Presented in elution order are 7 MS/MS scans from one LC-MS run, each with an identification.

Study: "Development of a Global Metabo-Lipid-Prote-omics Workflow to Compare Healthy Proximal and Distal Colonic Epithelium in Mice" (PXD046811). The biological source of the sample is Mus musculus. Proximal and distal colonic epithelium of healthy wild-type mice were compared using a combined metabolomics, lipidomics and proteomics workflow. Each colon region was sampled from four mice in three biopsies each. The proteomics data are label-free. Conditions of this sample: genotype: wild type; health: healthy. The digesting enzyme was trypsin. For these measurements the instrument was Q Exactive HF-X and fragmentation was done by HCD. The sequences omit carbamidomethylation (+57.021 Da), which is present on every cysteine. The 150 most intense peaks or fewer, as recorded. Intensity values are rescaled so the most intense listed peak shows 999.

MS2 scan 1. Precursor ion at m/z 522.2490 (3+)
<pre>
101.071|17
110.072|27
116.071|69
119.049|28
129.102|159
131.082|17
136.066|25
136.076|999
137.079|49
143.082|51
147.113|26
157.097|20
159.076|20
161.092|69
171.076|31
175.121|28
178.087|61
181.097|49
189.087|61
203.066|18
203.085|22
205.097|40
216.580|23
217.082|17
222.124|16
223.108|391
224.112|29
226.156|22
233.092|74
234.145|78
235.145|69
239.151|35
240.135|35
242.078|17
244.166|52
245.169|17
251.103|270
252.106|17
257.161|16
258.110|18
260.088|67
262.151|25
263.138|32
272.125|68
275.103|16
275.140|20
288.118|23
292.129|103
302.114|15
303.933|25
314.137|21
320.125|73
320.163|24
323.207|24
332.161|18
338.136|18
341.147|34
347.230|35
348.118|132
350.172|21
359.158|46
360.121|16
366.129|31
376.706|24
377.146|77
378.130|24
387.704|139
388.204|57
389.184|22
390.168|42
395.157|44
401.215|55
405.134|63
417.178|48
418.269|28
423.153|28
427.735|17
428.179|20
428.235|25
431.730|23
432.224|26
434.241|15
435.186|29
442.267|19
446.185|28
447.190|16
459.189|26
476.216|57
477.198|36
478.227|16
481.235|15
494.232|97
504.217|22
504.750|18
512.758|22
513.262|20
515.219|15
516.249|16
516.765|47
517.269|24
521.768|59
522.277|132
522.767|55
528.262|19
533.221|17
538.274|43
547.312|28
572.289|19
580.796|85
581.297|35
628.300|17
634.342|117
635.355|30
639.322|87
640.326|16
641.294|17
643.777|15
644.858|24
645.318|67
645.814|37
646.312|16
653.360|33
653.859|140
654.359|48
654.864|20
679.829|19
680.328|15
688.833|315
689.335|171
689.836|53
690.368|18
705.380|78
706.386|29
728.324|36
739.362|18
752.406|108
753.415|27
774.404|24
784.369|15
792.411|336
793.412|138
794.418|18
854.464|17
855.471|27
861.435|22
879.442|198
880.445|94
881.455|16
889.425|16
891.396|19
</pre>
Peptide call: STSEQGREPVTMSR - 0.90
Identified fragments: 101.071 Q immonium, 161.092 a2, 171.076 b2-H2O, 175.121 y1, 189.087 b2, 258.110 b3-H2O, 262.151 y2, 516.249 prec-H2O^3, 516.765 y9^2, 517.269 y9^2 iso1, 533.221 b5, 572.289 y10-NH3^2, 580.796 y10^2, 581.297 y10^2 iso1, 645.318 y11^2, 645.814 y11^2 iso1, 646.312 y11^2 iso2, 679.829 y12-H2O^2, 680.328 y12-H2O^2 iso1, 688.833 y12^2, 689.335 y12^2 iso1, 689.836 y12^2 iso2, 690.368 y6, 728.324 b7-H2O, 739.362 y13^2
Likely interfering peptide: YSSASEAISK [z=2] - 147.113 y1, 234.145 y2, 251.103 b2, 338.136 b3, 347.230 y3, 418.269 y4, 547.312 y5, 634.342 y6, 705.380 y7, 792.411 y8, 879.442 y9

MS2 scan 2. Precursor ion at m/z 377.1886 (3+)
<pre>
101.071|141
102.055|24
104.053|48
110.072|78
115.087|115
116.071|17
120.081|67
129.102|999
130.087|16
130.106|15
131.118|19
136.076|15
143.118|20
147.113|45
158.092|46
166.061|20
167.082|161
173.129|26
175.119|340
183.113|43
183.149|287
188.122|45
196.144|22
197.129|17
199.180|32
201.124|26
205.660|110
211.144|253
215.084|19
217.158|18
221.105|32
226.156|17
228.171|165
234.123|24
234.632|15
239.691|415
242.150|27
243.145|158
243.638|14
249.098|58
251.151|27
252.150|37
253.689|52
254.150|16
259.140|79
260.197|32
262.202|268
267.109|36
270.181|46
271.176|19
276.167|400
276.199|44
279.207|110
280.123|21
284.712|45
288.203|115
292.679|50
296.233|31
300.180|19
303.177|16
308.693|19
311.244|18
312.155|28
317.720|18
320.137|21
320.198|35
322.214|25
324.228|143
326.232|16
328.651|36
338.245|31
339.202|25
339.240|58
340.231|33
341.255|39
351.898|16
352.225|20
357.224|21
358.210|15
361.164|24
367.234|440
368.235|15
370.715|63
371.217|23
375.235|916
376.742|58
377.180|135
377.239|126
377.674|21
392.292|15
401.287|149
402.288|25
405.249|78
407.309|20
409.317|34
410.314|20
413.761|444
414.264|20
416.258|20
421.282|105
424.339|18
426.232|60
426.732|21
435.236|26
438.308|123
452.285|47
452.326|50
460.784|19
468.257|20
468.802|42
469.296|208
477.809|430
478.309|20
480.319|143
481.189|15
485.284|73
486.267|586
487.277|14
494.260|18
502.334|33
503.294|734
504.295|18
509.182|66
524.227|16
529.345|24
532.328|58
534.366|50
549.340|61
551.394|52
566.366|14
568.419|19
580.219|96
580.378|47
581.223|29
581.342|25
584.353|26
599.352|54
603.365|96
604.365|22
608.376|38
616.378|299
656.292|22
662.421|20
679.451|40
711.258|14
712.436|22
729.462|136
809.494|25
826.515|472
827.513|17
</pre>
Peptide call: EMEHAMLIR - 0.90
Identified fragments: 102.055 a1, 104.053 M immonium, 110.072 H immonium, 158.092 y1-NH3, 175.119 y1, 271.176 y2-NH3, 288.203 y2, 370.715 y6^2, 371.217 y6^2 iso1, 401.287 y3, 402.288 y3 iso1, 426.232 y7-H2O^2, 426.732 y7-H2O^2 iso1, 435.236 y7^2, 509.182 b4-H2O, 532.328 y4, 580.219 b5-H2O, 581.223 b5-H2O iso1, 603.365 y5, 604.365 y5 iso1, 711.258 b6-H2O

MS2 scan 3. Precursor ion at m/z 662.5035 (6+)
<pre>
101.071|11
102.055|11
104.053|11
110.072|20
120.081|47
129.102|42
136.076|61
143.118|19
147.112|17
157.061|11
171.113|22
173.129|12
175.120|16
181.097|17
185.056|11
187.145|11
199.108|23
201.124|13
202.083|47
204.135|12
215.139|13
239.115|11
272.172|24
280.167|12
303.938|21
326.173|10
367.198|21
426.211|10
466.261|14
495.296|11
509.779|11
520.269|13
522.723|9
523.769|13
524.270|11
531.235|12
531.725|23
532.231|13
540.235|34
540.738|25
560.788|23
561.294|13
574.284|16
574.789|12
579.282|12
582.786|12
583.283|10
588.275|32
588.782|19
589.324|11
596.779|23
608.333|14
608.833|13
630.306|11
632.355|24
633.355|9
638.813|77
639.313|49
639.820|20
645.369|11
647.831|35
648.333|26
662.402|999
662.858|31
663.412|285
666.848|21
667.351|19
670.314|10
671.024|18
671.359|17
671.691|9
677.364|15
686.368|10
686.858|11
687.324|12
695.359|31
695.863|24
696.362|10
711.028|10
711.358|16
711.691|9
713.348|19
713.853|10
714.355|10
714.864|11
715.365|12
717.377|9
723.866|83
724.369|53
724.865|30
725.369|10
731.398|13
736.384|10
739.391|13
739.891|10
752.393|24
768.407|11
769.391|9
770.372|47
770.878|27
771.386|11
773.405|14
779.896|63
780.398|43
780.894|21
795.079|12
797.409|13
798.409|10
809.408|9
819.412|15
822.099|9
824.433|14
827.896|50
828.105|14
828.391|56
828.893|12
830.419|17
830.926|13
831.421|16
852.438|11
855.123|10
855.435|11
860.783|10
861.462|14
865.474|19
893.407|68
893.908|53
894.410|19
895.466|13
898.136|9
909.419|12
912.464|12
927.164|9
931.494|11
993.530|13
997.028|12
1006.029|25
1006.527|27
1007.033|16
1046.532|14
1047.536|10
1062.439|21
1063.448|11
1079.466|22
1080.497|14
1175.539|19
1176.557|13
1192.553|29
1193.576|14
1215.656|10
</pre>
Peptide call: QDSKLDYDNIPTVVFSHPPIGTVGLTEDEAVHKYGK - 0.90
Identified fragments: 101.071 a1, 102.055 E immonium, 110.072 H immonium, 120.081 F immonium, 129.102 y1-H2O, 136.076 Y immonium, 143.118 IG-CO internal, 147.112 y1, 171.113 IG internal, 173.129 TV-CO internal, 181.097 PT-H2O internal, 187.145 LT-CO internal, 199.108 PT internal, 201.124 TV internal, 204.135 y2, 215.139 LT internal, 367.198 y3, 426.211 y11^3, 466.261 y8^2, 495.296 y4, 523.769 y9^2, 524.270 y9^2 iso1, 531.235 b9-H2O^2, 531.725 b9-NH3^2, 532.231 b9-NH3^2 iso1, 540.235 b9^2, 540.738 b9^2 iso1, 579.282 y10-H2O^2, 588.275 b10-NH3^2, 588.782 b10-NH3^2 iso1, 596.779 b10^2, 630.306 y11-NH3^2, 632.355 y5, 633.355 y5 iso1, 638.813 y11^2, 639.313 y11^2 iso1, 639.820 y11^2 iso2, 670.314 b6-NH3, 671.024 y19^3, 671.359 y19^3 iso1, 671.691 y19^3 iso2, 687.324 b6, 695.359 y12^2, 695.863 y12^2 iso1, 696.362 y12^2 iso2, 714.864 y13-H2O^2, 715.365 y13-NH3^2, 723.866 y13^2, 724.369 y13^2 iso1, 724.865 y13^2 iso2, 725.369 y13^2 iso3, 773.405 y14^2, 852.438 y16^2, 860.783 y24^3, 931.494 y8, 997.028 y19-H2O^2, 1006.029 y19^2, 1006.527 y19^2 iso1, 1007.033 y19^2 iso2, 1046.532 y9, 1047.536 y9 iso1, 1062.439 b9-NH3, 1063.448 b9-NH3 iso1, 1079.466 b9, 1175.539 b10-NH3, 1192.553 b10

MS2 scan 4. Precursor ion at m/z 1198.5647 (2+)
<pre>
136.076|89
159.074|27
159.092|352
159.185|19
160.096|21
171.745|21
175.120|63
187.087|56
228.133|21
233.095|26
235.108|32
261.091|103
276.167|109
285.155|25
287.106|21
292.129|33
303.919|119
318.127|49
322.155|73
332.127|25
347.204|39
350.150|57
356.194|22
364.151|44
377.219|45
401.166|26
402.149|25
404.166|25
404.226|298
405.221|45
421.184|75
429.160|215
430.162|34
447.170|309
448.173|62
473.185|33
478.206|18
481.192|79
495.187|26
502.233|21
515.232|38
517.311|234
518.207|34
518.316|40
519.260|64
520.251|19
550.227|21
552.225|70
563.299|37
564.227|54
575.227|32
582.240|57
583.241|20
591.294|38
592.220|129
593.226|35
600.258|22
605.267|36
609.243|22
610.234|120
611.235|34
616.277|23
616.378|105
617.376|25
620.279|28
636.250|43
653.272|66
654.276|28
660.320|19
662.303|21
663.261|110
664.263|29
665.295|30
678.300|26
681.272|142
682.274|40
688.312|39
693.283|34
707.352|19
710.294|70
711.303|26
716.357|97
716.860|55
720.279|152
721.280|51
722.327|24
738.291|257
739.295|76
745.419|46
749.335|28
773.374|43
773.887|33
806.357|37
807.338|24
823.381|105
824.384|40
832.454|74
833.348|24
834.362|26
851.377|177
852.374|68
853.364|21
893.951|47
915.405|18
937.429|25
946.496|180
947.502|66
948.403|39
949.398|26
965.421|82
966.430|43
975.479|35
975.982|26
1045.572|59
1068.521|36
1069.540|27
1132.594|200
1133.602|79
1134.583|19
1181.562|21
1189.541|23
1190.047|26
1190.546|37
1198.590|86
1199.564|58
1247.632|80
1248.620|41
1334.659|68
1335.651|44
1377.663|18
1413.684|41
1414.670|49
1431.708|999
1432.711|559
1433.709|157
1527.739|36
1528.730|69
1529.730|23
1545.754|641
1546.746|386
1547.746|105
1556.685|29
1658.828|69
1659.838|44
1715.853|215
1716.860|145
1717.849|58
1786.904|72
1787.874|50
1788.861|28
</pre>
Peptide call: EMWYAGINPSDSVNSEVLGATR - 0.99
Identified fragments: 136.076 Y immonium, 159.092 W immonium, 160.096 W immonium iso1, 175.120 y1, 228.133 IN internal, 233.095 a2, 235.108 YA internal, 261.091 b2, 276.167 y2, 285.155 GIN internal, 292.129 YAG internal, 318.127 MW internal, 322.155 WY-CO internal, 347.204 y3, 350.150 WY internal, 356.194 AGIN internal, 404.226 y4, 429.160 b3-H2O, 430.162 b3-H2O iso1, 447.170 b3, 448.173 b3 iso1, 478.206 WYAG internal, 481.192 MWY internal, 517.311 y5, 518.316 y5 iso1, 552.225 MWYA internal, 582.240 a4, 583.241 a4 iso1, 592.220 b4-H2O, 593.226 b4-H2O iso1, 610.234 b4, 611.235 b4 iso1, 616.378 y6, 617.376 y6 iso1, 653.272 a5, 654.276 a5 iso1, 663.261 b5-H2O, 664.263 b5-H2O iso1, 681.272 b5, 682.274 b5 iso1, 707.352 y14-H2O^2, 710.294 a6, 711.303 a6 iso1, 716.357 y14^2, 716.860 y14^2 iso1, 720.279 b6-H2O, 721.280 b6-H2O iso1, 738.291 b6, 739.295 b6 iso1, 745.419 y7, 773.374 y15^2, 823.381 a7, 824.384 a7 iso1, 832.454 y8, 851.377 b7, 852.374 b7 iso1, 893.951 y18^2, 937.429 a8, 946.496 y9, 947.502 y9 iso1, 948.403 b8-NH3, 949.398 b8-NH3 iso1, 965.421 b8, 966.430 b8 iso1, 975.479 y19^2, 975.982 y19^2 iso1, 1045.572 y10, 1068.521 y20^2, 1132.594 y11, 1133.602 y11 iso1, 1247.632 y12, 1334.659 y13, 1335.651 y13 iso1, 1413.684 y14-H2O, 1414.670 y14-NH3, 1431.708 y14, 1432.711 y14 iso1, 1433.709 y14 iso2, 1527.739 y15-H2O, 1528.730 y15-NH3, 1529.730 y15-NH3 iso1, 1545.754 y15, 1546.746 y15 iso1, 1547.746 y15 iso2, 1658.828 y16, 1659.838 y16 iso1, 1715.853 y17, 1716.860 y17 iso1, 1786.904 y18

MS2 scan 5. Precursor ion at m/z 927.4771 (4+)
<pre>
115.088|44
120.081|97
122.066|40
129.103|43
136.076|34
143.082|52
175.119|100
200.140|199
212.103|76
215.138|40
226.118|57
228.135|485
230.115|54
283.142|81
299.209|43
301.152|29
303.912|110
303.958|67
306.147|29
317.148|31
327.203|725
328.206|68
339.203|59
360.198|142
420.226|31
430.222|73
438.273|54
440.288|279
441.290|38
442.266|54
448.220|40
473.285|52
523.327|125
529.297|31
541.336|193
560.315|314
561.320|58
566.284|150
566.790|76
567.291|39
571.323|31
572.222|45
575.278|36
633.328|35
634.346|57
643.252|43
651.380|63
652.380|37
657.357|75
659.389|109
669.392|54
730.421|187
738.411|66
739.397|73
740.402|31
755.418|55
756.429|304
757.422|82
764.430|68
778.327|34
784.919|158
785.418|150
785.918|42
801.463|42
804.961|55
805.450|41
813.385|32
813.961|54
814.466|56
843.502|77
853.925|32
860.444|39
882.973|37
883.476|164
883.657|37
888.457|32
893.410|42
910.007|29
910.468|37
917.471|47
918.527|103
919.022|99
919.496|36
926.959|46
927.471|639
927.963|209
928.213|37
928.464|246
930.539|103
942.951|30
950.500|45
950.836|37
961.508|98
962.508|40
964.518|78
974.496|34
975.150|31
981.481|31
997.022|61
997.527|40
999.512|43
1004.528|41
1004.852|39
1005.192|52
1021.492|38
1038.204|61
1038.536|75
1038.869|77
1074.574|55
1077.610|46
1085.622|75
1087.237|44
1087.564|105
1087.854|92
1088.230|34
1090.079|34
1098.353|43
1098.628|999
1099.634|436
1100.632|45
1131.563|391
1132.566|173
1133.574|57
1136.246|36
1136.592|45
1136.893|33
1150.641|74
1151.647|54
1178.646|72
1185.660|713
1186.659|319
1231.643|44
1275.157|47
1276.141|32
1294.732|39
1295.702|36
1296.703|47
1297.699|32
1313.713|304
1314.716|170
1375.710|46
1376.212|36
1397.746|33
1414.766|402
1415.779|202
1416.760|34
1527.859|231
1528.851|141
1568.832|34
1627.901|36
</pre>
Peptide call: AASAFFTYVSLNQEGKPMPVPQLVPETEDEKKR - 0.90
Identified fragments: 115.088 a2, 120.081 F immonium, 136.076 Y immonium, 143.082 b2, 175.119 y1, 212.103 b3-H2O, 230.115 b3, 283.142 b4-H2O, 301.152 b4, 420.226 a5, 448.220 b5, 566.284 y9^2, 566.790 y9^2 iso1, 567.291 y9^2 iso2, 657.357 y5-H2O, 784.919 y13^2, 785.418 y13^2 iso1, 785.918 y13^2 iso2, 882.973 y15^2, 888.457 y7-NH3, 927.471 prec^4, 997.022 y17^2, 997.527 y17^2 iso1, 1004.528 y26^3, 1038.204 y27^3, 1038.536 y27^3 iso1, 1038.869 y27^3 iso2, 1087.237 y28^3, 1087.564 y28^3 iso1, 1131.563 y9, 1132.566 y9 iso1, 1133.574 y9 iso2, 1136.246 y29^3, 1275.157 y22^2, 1568.832 y13
Likely interfering peptide: NIVLTQSPASLAVSLGQR [z=2] - 228.135 b2, 327.203 b3, 360.198 y3, 440.288 b4, 473.285 y4, 541.336 b5, 560.315 y5, 659.389 y6, 669.392 b6, 730.421 y7, 756.429 b7, 843.502 y8, 930.539 y9, 1098.628 y11, 1185.660 y12, 1294.732 b13, 1313.713 y13, 1414.766 y14, 1527.859 y15

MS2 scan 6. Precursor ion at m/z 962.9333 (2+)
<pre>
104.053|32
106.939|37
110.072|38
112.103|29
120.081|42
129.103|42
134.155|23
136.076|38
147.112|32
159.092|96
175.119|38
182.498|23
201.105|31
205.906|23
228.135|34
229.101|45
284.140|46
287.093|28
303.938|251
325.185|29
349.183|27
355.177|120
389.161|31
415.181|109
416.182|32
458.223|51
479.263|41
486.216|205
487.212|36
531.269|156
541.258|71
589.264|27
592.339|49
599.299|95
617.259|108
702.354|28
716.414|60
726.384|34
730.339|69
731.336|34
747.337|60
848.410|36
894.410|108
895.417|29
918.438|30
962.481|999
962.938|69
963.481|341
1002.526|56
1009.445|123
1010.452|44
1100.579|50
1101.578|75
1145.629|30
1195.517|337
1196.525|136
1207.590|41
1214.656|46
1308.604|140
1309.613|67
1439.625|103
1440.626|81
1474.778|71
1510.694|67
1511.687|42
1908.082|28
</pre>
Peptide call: MPWAMIWDFSEPVCR - 0.99
Identified fragments: 104.053 M immonium, 120.081 F immonium, 159.092 W immonium, 175.119 y1, 201.105 a2, 229.101 b2, 284.140 PW internal, 355.177 PWA internal, 389.161 WAM internal, 415.181 b3, 416.182 b3 iso1, 458.223 a4, 486.216 b4, 531.269 y4, 589.264 y9-H2O^2, 599.299 PWAMI internal, 617.259 b5, 730.339 b6, 731.336 b6 iso1, 747.337 y6, 894.410 y7, 895.417 y7 iso1, 1009.445 y8, 1010.452 y8 iso1, 1195.517 y9, 1196.525 y9 iso1, 1308.604 y10, 1309.613 y10 iso1, 1439.625 y11, 1440.626 y11 iso1, 1510.694 y12, 1511.687 y12 iso1

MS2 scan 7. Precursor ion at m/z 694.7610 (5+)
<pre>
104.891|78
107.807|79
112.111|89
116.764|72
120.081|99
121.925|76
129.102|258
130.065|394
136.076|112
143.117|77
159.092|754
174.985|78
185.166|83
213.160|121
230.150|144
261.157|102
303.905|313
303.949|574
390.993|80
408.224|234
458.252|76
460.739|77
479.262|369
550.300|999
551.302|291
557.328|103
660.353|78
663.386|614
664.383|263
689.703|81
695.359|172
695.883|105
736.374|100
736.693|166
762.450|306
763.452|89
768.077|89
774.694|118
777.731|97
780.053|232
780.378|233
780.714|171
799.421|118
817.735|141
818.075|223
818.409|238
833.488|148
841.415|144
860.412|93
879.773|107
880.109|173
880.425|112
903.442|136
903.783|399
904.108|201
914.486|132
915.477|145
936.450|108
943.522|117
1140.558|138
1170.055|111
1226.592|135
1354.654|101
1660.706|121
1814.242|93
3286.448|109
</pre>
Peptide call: TKDLVELDPEVEGTKHNATEMIWAVLAAFNK - 0.99
Identified fragments: 120.081 F immonium, 129.102 y1-H2O, 159.092 W immonium, 185.166 LV-CO internal, 213.160 LV internal, 230.150 b2, 261.157 y2, 408.224 y3, 458.252 b4, 479.262 y4, 550.300 y5, 551.302 y5 iso1, 557.328 b5, 663.386 y6, 736.374 b20^3, 762.450 y7, 763.452 y7 iso1, 780.053 b21^3, 817.735 b22^3, 818.075 b22^3 iso1, 818.409 b22^3 iso2, 833.488 y8, 879.773 b23^3, 880.109 b23^3 iso1, 903.442 b24^3, 903.783 b24^3 iso1, 914.486 b8, 1140.558 b10, 1354.654 b24^2